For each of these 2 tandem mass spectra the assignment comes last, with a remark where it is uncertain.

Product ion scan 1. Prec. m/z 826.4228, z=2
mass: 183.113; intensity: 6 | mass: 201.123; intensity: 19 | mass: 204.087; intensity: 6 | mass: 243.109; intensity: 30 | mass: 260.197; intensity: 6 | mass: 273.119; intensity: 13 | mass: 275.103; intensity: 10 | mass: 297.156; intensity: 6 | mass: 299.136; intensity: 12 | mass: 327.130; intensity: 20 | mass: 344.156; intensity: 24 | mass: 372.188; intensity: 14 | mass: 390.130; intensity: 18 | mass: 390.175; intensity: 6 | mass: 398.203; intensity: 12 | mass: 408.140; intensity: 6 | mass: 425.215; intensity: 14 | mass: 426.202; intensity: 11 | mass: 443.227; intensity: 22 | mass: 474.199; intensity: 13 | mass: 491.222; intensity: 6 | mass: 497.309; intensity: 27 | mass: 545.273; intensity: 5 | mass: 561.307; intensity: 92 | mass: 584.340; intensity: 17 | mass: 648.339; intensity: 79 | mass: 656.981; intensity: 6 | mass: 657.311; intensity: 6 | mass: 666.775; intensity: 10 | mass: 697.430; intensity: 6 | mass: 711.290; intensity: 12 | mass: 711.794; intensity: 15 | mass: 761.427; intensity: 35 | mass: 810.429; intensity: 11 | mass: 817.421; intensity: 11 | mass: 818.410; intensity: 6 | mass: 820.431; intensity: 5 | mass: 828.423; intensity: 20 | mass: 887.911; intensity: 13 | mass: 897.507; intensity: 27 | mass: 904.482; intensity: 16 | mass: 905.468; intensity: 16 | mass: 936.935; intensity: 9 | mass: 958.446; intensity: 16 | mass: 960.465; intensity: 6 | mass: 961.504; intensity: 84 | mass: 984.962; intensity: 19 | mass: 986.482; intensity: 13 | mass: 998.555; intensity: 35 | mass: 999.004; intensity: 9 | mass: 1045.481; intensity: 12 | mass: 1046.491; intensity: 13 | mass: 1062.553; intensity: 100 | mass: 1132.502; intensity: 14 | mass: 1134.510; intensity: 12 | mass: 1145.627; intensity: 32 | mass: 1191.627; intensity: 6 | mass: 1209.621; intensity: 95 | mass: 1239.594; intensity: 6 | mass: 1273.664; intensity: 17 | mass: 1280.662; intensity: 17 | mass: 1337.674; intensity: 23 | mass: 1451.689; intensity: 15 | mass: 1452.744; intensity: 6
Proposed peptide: VTNGAFTGE[Methyl]ISPGM[Oxidation]IK
Estimated probability: 70%
Not ruled out: VTNGAFTGE[Methyl]ISP[Oxidation]GMIK (confidence 15%)
Fragment annotation (best match):
260.197	y2
561.307	y5
648.339	y6
761.427	y7
904.482	y8
961.504	y9
1062.553	y10
1209.621	y11
1280.662	y12
1337.674	y13
201.123	b2
372.188	b4
443.227	b5
497.309	y5-CH4SO
584.340	y6-CH4SO
697.430	y7-CH4SO
897.507	y9-CH4SO
998.555	y10-CH4SO
1145.627	y11-CH4SO
183.113	b2-H2O
297.156	b3-H2O
425.215	b5-H2O
426.202	b5-NH3
817.421	precursor-H2O++
243.109	internal NGA
273.119	internal TNG
344.156	internal TNGA
390.175	internal NGAF

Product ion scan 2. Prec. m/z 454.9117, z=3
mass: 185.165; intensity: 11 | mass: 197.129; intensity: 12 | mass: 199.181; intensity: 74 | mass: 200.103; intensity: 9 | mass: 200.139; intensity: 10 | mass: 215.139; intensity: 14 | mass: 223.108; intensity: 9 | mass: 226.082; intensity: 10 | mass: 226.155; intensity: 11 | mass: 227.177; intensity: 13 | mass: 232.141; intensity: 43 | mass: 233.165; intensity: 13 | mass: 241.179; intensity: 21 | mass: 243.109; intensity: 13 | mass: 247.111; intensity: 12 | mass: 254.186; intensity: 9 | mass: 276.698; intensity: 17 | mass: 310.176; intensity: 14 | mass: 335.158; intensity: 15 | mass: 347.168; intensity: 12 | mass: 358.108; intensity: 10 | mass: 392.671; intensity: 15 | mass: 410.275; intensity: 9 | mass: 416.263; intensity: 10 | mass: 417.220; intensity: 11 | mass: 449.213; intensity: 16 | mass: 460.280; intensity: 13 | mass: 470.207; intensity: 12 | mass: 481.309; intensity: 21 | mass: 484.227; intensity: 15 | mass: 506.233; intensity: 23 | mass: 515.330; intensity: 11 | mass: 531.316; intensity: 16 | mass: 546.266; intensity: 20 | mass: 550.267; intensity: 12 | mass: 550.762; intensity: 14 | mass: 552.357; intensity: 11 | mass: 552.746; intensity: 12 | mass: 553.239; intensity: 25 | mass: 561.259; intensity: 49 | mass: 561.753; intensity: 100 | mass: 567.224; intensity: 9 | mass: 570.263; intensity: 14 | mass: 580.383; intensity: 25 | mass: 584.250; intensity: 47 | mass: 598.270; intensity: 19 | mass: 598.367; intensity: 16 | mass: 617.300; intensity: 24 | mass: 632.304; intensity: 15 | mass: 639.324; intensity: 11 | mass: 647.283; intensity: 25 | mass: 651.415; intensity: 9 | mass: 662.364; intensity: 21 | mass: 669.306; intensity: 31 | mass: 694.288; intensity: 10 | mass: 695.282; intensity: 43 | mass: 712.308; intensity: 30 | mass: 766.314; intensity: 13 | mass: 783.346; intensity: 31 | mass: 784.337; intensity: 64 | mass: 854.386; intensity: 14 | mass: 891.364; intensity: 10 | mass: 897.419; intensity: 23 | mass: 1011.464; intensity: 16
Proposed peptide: PKIAVAAQNC[Carbamidomethyl]YK
Estimated probability: 99%
Not ruled out: none
Calculated mass: 1361.7126 Da | Precursor mass error: +0.5 ppm | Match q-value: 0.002 | Order not shown by the fragments: P1-K2, I3-A4, Y11-K12
Fragment annotation:
310.176	y2
470.207	y3
584.250	y4
712.308	y5
783.346	y6
854.386	y7
226.155	b2
410.275	b4
580.383	b6
651.415	b7
567.224	y4-NH3
695.282	y5-NH3
766.314	y6-NH3
197.129	b4-NH3++

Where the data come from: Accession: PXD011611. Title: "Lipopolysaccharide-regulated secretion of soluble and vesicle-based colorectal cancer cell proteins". Sample species: Homo sapiens. Six colorectal cancer cell lines were exposed to lipopolysaccharide or left untreated to mimic perioperative bacterial product exposure. Their secretomes were split into soluble and extracellular vesicle fractions and profiled by label-free proteomics. Conditions of this sample: health: colorectal cancer. Proteolysis: trypsin. MS/MS on Q Exactive, fragmentation by HCD.